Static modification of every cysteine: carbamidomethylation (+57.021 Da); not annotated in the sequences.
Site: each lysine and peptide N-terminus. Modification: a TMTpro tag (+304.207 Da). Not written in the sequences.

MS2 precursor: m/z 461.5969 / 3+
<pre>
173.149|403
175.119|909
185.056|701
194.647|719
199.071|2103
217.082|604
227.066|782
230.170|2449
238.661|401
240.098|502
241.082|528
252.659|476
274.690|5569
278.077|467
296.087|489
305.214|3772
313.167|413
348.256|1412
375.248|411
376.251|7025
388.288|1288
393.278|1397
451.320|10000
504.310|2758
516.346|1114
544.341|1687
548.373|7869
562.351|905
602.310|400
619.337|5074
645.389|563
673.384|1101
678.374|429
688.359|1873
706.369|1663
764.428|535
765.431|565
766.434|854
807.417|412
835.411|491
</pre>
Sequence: AQDSEPK - very high, 99%
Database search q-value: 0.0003; Source protein: Tensin-1 (TNS1, Q9HBL0)
Fragment annotation: SE-H2O internal 199.071; SE internal 217.082; y2++ 274.690; cleaved tag 305.214; a1+ 348.256; b1+ 376.251; y1+ 451.320; b2+ 504.310; y2+ 548.373; b3-NH3+ 602.310; b3+ 619.337; a4+ 678.374; b4-H2O+ 688.359; b4+ 706.369; a5+ 807.417; b5+ 835.411

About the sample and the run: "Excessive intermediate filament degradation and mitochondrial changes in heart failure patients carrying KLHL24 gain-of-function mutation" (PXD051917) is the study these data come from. The sample was prepared from Homo sapiens. Proteins were subjected to digestion with trypsin. Data were collected with HCD fragmentation on Orbitrap Exploris 480.